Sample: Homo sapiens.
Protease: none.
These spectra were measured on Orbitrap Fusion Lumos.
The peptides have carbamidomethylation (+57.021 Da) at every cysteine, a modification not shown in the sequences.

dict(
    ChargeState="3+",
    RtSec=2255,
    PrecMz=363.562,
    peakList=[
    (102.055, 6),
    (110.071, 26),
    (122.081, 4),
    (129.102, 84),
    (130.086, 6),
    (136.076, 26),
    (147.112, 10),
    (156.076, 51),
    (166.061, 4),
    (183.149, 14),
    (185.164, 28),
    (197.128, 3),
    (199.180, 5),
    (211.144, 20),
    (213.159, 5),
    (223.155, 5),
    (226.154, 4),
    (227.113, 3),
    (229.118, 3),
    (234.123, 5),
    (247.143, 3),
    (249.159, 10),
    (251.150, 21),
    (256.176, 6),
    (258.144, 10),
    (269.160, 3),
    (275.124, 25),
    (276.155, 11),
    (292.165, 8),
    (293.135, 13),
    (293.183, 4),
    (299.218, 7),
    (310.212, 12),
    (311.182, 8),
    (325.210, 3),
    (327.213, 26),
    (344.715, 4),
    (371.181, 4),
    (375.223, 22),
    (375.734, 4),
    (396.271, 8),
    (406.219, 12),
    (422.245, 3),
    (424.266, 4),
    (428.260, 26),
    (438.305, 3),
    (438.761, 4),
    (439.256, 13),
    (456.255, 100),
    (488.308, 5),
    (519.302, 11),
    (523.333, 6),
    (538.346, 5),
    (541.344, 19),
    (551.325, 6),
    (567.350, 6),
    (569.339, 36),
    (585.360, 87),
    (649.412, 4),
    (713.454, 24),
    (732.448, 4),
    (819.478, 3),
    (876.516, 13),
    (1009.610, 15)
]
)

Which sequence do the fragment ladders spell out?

Precursor m/z 363.562 at 3+ works out to 1087.664 Da neutral mass.

y series, C-terminal residue first, counted from water plus a proton (19.018):
y1 147.112: +128.094 = K
y2 276.155: +129.043 = E
y3 375.223: +99.068 = V
y4 488.308: +113.085 = L/I
y5 585.360: +97.052 = P
y6 713.454: +128.094 = K
y7 876.516: +163.062 = Y
Remaining mass between the last y ion and MH+: 212.16 = a mass that would fit L/I + V

So far the sequence reads <gap 212.16>YKPLVEK, with masses in place of the unread parts. Each L may be isoleucine.

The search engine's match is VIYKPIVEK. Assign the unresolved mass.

Gap 212.16 -> VI (212.152)
Whole peptide: calculated 1087.664 Da, measured 1087.664.

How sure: high
Peak identities:
* 147.112 = y1
* 276.155 = y2
* 375.223 = y3
* 488.308 = y4
* 585.360 = y5
* 293.183 = y5++
* 713.454 = y6
* 876.516 = y7
* 438.761 = y7++
* 213.159 = b2
* 129.102 = y1-H2O
* 130.086 = y1-NH3
* 258.144 = y2-H2O
* 567.350 = y5-H2O
* 185.164 = a2
* 310.212 = PIV internal
* 438.305 = KPIV internal
* 439.256 = PIVE internal
* 102.055 = imm. E
* 136.076 = imm. Y
Further peaks fit a co-eluting peptide: RVAELILHH/3 at m/z 363.22, with y1 156.076, b2 256.176, y2 293.135, b3 327.213, y3 406.219, b4 456.255, y4 519.302, b5 569.339